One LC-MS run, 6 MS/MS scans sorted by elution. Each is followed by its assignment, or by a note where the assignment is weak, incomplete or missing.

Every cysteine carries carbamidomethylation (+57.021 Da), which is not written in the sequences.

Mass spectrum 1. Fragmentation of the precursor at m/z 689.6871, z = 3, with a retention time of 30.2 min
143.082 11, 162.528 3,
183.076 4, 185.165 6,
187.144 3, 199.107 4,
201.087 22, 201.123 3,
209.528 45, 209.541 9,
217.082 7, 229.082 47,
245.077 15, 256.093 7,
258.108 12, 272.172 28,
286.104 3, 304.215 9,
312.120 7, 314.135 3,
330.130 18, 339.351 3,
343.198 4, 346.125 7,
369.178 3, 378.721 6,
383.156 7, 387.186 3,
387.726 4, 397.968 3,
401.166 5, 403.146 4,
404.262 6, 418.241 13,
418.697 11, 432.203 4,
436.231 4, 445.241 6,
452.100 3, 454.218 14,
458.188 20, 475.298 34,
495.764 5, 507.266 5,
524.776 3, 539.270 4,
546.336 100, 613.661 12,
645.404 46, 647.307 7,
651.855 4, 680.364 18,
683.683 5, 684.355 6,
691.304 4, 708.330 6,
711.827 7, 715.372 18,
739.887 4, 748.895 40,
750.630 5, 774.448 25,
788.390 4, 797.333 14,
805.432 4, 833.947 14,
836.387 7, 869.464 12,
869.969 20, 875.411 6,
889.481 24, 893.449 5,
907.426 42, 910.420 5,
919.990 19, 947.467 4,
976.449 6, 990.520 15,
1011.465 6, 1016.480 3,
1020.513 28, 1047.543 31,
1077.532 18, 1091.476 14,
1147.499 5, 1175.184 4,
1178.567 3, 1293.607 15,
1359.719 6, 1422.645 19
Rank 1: [Delta:H(2)C(2)]-SDTAGIHGAALGTDEVAATRK (80%)
Fragment matches: 404.262: y(3); 475.298: y(4); 546.336: y(5); 645.404: y(6); 774.448: y(7); 387.726: y(7)(2+); 889.481: y(8); 445.241: y(8)(2+); 990.520: y(9); 495.764: y(9)(2+); 1047.543: y(10); 651.855: y(13)(2+); 1359.719: y(14); 680.364: y(14)(2+); 748.895: y(15)(2+); 805.432: y(16)(2+); 833.947: y(17)(2+); 869.464: y(18)(2+); 919.990: y(19)(2+); 613.661: y(19)(3+); 229.082: b(2); 330.130: b(3); 401.166: b(4); 458.188: b(5); 708.330: b(7); 836.387: b(9); 418.697: b(9)(2+); 907.426: b(10); 454.218: b(10)(2+); 1020.513: b(11); 1077.532: b(12); 539.270: b(12)(2+); 1293.607: b(14); 647.307: b(14)(2+); 1422.645: b(15); 711.827: b(15)(2+); 378.721: y(7)-H2O(2+); 436.231: y(8)-H2O(2+); 739.887: y(15)-H2O(2+); 312.120: b(3)-H2O; 383.156: b(4)-H2O; 201.087: a(2); 683.683: precursor-H2O(3+); 143.082: AA internal; 217.082: DT internal; 245.077: DE internal; 343.198: TAGI internal; 346.125: TDE internal; 387.186: LGTD internal; 403.146: GTDE internal; 869.969: y(18)(2+) iso1

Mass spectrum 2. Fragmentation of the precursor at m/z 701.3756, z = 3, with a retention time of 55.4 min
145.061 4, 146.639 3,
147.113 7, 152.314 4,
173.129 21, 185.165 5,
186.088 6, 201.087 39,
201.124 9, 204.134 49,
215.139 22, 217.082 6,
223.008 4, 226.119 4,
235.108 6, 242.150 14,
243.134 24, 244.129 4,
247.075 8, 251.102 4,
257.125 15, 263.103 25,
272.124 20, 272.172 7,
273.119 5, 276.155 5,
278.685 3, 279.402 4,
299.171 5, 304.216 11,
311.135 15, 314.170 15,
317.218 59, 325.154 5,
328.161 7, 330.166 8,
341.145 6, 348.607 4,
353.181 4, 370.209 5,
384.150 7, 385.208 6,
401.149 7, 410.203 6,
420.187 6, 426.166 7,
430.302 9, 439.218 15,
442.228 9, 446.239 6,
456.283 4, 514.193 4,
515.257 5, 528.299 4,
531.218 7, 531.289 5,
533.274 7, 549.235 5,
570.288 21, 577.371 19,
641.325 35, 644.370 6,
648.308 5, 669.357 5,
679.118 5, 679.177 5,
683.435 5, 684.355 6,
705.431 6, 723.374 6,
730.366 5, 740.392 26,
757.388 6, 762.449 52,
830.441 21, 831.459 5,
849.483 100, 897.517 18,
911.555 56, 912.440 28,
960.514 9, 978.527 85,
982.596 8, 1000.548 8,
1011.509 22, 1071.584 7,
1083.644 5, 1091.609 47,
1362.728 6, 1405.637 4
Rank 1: AEIQQAVN[Deamidated]GVLESGQFILGK (98%)
Fragment matches: 147.113: y(1); 204.134: y(2); 317.218: y(3); 430.302: y(4); 577.371: y(5); 705.431: y(6); 762.449: y(7); 849.483: y(8); 978.527: y(9); 1091.609: y(10); 1362.728: y(13); 201.087: b(2); 314.170: b(3); 442.228: b(4); 570.288: b(5); 641.325: b(6); 740.392: b(7); 912.440: b(9); 1011.509: b(10); 960.514: y(9)-H2O; 723.374: b(7)-NH3; 145.061: SG internal; 186.088: GQ internal; 215.139: EI-CO internal; 217.082: ES internal; 242.150: IQ internal; 243.134: EI internal; 257.125: QQ internal; 272.124: VN[Deamidated]G internal; 273.119: SGQ internal; 299.171: QAV internal; 328.161: QQA internal; 330.166: LES internal; 370.209: IQQ internal; 385.208: N[Deamidated]GVL internal; 420.187: SGQF internal; 446.239: GQFI internal

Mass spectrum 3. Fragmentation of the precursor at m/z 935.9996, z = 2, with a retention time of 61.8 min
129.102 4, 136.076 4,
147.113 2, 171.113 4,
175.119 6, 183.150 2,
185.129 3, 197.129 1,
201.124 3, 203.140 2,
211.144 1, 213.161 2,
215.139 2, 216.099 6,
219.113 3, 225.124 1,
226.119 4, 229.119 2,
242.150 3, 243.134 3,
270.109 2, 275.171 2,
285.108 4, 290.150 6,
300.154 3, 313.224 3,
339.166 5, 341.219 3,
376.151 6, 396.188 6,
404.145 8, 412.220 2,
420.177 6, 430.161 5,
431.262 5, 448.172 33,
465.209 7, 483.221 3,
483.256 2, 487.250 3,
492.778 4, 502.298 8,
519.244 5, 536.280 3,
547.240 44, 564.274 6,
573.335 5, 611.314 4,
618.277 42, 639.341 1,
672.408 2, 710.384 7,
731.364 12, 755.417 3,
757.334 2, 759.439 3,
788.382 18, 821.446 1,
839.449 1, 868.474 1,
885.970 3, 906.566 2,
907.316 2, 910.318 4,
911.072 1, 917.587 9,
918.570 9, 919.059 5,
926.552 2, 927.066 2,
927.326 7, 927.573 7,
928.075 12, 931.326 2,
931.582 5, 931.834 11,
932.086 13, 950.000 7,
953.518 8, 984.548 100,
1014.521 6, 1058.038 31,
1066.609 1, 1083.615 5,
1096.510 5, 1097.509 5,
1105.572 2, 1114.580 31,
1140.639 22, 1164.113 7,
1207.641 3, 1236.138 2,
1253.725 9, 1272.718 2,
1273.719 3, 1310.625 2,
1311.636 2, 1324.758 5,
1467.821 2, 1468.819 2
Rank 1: not identified

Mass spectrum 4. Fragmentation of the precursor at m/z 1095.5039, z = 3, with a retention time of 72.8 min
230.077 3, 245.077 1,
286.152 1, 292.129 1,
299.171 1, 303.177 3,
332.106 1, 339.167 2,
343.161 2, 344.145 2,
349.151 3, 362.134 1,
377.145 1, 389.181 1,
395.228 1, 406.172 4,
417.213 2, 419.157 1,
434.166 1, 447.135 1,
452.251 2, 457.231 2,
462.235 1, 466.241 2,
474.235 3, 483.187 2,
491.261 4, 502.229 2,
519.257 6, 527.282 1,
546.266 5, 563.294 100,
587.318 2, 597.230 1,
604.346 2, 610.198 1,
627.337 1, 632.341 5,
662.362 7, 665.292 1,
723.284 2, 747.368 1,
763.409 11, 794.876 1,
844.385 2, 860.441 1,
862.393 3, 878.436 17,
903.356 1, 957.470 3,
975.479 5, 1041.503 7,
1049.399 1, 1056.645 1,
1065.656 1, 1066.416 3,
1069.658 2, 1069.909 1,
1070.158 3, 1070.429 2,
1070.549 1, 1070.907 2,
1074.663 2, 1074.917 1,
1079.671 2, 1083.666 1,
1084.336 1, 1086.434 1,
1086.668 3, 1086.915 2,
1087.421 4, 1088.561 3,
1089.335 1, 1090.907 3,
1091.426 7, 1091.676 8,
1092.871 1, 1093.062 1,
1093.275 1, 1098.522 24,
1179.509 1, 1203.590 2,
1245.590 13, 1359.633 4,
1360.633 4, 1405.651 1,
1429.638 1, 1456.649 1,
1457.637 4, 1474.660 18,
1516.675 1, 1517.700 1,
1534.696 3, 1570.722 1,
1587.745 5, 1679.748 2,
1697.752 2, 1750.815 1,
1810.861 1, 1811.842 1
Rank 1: GYQGLIDDLLN[Deamidated]SDEYLN[Deamidated]NFGYDTVPYQR (60%) / GYQGLIDDLLN[Deamidated]SDEYLNN[Deamidated]FGYDTVPYQR (40%)
Fragment matches (best match): 303.177: y(2); 466.241: y(3); 563.294: y(4); 662.362: y(5); 763.409: y(6); 878.436: y(7); 1041.503: y(8); 1098.522: y(9); 1245.590: y(10); 1359.633: y(11); 1474.660: y(12); 1587.745: y(13); 1750.815: y(14); 349.151: b(3); 406.172: b(4); 519.257: b(5); 632.341: b(6); 747.368: b(7); 862.393: b(8); 975.479: b(9); 1088.561: b(10); 1203.590: b(11); 1405.651: b(13); 1534.696: b(14); 1697.752: b(15); 286.152: y(2)-NH3; 546.266: y(4)-NH3; 1456.649: y(12)-H2O; 1457.637: y(12)-NH3; 1570.722: y(13)-NH3; 502.229: b(5)-NH3; 844.385: b(8)-H2O; 957.470: b(9)-H2O; 1070.549: b(10)-H2O; 1516.675: b(14)-H2O; 1679.748: b(15)-H2O; 491.261: a(5); 604.346: a(6); 230.077: N[Deamidated]N internal; 245.077: DE internal; 292.129: YQ internal; 299.171: QGL internal; 332.106: SDE internal; 343.161: LN[Deamidated]N internal; 344.145: IDD internal; 377.145: N[Deamidated]NF internal; 389.181: PYQ internal; 434.166: N[Deamidated]NFG internal; 447.135: N[Deamidated]SDE internal; 457.231: LIDD internal; 462.235: YQGL internal; 483.187: FGYD internal; 1360.633: y(11) iso1

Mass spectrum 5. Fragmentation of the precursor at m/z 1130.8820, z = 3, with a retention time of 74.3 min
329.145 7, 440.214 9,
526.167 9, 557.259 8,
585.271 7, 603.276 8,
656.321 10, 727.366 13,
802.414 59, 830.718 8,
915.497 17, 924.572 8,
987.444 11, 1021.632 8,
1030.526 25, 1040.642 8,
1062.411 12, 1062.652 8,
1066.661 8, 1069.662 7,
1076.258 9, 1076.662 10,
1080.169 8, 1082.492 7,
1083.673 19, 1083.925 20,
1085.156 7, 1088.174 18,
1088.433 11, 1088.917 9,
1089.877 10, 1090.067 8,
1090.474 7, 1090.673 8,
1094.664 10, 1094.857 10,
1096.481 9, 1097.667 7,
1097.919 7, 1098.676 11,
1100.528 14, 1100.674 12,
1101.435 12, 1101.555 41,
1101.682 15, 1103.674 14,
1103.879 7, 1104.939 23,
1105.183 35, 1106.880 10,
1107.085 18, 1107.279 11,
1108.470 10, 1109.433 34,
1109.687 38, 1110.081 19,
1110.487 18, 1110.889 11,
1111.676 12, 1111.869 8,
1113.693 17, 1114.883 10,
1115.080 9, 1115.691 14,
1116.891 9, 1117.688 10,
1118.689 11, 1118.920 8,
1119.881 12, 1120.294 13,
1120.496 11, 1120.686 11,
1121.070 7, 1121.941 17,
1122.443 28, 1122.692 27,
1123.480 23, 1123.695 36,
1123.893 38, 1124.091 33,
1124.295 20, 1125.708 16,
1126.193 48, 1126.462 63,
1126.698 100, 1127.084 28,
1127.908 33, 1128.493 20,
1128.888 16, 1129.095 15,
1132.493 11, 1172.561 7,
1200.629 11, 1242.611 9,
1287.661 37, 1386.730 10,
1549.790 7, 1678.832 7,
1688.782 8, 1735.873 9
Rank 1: DLVNDVAMQ[Deamidated]IAACPNVEYVSVADIPQEMVAK (95%)
Fragment matches: 802.414: y(7); 915.497: y(8); 1030.526: y(9); 1101.555: y(10); 1200.629: y(11); 1287.661: y(12); 1386.730: y(13); 1549.790: y(14); 1678.832: y(15); 557.259: b(5); 656.321: b(6); 727.366: b(7); 987.444: b(9); 1100.528: b(10); 1242.611: b(12)

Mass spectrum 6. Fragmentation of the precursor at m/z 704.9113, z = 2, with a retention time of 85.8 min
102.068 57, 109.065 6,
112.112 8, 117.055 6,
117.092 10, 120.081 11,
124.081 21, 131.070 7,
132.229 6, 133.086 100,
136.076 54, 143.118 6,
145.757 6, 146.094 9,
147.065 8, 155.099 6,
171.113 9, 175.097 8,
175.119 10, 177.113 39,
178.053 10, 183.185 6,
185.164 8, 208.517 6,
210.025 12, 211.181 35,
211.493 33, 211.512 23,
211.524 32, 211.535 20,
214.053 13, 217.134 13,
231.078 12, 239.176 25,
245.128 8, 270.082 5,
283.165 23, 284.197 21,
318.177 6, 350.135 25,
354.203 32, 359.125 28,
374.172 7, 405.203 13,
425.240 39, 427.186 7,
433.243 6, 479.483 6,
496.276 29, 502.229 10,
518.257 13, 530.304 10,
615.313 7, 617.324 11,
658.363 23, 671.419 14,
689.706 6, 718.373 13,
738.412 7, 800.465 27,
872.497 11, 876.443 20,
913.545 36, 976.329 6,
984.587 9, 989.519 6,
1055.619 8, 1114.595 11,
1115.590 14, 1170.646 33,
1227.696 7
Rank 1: [Delta:H(2)C(2)]-VLDAALEAIAAGIR (85%)
Fragment matches: 175.119: y(1); 671.419: y(7); 800.465: y(8); 913.545: y(9); 984.587: y(10); 1055.619: y(11); 1170.646: y(12); 239.176: b(2); 354.203: b(3); 425.240: b(4); 496.276: b(5); 738.412: b(7); 211.181: a(2)

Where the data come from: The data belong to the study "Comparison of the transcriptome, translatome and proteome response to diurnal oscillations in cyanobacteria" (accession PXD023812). This sample is of Synechocystis sp. PCC 6803 substr. GT-I origin. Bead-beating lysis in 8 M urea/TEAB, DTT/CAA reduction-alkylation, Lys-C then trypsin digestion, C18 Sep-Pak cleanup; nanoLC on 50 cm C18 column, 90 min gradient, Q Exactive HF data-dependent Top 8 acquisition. Sample conditions: strain: PCC 6803 substrain GT-I; material: cells; medium: BG-11; setting: turbidostat photobioreactor, artificial day-night light regime, 7% CO2. Peptides were produced with trypsin as the protease. Peptides were fragmented with HCD and the spectra were recorded on Q Exactive HF.